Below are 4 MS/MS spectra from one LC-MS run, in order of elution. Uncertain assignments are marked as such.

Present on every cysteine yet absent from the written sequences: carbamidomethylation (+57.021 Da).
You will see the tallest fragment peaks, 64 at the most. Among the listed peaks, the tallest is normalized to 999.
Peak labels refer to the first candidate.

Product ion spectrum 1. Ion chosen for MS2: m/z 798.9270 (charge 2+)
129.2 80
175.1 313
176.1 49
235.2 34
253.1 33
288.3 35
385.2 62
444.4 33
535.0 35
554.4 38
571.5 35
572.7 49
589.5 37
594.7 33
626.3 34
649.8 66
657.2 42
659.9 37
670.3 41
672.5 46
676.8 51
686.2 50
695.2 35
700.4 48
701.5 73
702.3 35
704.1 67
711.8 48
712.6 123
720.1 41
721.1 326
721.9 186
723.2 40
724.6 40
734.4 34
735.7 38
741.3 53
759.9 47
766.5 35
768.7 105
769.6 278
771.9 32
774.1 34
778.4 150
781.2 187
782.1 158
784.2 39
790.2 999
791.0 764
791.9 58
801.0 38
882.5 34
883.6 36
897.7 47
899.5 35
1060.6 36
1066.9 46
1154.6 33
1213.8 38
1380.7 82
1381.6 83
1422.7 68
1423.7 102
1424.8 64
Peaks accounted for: no ion series assigned
Proposed sequence: none found
Neutral mass: 1595.839 Da

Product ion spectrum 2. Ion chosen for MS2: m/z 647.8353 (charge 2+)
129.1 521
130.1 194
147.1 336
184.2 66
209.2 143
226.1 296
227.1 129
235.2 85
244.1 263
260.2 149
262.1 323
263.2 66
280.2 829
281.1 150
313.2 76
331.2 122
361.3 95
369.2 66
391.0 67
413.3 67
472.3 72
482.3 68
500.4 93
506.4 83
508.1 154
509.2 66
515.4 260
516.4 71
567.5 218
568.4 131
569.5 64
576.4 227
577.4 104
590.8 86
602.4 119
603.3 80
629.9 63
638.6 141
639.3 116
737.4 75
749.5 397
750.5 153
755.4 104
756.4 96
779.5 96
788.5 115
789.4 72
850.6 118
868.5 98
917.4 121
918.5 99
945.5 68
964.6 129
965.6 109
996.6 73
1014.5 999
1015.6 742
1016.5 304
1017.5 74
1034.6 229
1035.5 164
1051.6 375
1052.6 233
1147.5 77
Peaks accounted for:
147.1	y1
260.2	y2
361.3	y3
749.5	y7
850.6	y8
964.6	y9
1051.6	y10
244.1	b2
331.2	b3
1035.5	b10
129.1	y1-H2O
226.1	b2-H2O
313.2	b3-H2O
917.4	b9-NH3
750.5	y7+i
1052.6	y10+i
Proposed sequence: DKSNTPSGFTLK
Probability: 99%
Other possibilities: nothing close
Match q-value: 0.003; Neutral mass: 1293.656 Da; Order taken from the database: D1-K2, P6-F9

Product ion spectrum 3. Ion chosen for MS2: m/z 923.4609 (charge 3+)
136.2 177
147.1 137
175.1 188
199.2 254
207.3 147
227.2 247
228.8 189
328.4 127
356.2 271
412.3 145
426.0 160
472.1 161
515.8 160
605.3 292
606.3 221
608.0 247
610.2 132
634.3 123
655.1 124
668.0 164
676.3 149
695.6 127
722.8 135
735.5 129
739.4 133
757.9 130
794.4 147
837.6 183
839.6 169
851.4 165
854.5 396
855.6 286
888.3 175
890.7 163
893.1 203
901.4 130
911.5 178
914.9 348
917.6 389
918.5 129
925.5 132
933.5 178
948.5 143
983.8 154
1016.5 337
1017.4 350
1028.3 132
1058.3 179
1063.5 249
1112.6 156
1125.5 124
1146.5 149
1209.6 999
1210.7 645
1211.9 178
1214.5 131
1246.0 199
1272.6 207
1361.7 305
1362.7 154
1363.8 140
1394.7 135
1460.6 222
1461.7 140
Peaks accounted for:
147.1	y1
854.5	y8
1112.6	y10
1209.6	y11
655.1	y12(2+)
1016.5	b9
1361.7	b12
1460.6	b13
837.6	y8-NH3
1214.5	b11-H2O
983.8	y9 or y18-NH3(2+)
136.2	imm Y
1210.7	y11+i
1362.7	b12+i
1461.7	b13+i
Proposed sequence: AYEVDAHMVESEVVPEEPELAALLK
Probability: 90%
Other possibilities: nothing close
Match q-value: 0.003; Source protein: Proteinaceous RNase P 1, chloroplastic/mitochondrial (PRORP1, Q66GI4); Protein's organism: Arabidopsis thaliana; Neutral mass: 2767.361 Da; Order taken from the database: A1-V9, E10-E12, P18-L24

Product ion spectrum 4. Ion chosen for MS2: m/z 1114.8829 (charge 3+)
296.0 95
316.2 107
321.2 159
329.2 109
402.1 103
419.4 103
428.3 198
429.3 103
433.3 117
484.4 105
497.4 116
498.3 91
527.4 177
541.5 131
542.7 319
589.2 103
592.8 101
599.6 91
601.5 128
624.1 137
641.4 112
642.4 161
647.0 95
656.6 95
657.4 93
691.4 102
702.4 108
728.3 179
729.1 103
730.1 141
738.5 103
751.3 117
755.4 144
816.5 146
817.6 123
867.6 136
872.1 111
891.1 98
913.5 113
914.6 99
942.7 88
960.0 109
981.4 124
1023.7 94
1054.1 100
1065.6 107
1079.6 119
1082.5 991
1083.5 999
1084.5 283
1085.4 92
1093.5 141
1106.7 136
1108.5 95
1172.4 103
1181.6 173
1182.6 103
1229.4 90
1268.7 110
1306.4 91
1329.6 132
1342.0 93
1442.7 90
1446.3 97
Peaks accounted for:
728.3	y8
1082.5	y11
1181.6	y12
329.2	b3
428.3	b4
527.4	b5
642.4	b6
755.4	b7
1083.5	b9-H2O
729.1	y8+i
1182.6	y12+i
Proposed sequence: VDNVVDICWSPTDSILSLFVPEQGGGNQPAK
Probability: 90%
Other possibilities: nothing close
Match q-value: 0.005; Neutral mass: 3341.627 Da; Order taken from the database: V1-N3, C8-F19, P21-Q23, G24-K31

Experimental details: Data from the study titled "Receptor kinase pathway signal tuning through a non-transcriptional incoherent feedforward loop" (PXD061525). Sample organism: Arabidopsis thaliana. The sample: treatment: mock; material: seedlings; time: 2 h treatment; extract: anti-GFP immunoprecipitate, MAKR5 gel band 60-100 kDa. Protease for the digest: trypsin. The spectra were recorded on Orbitrap Fusion. Low-resolution MS/MS; allow 0.5 m/z on fragment masses.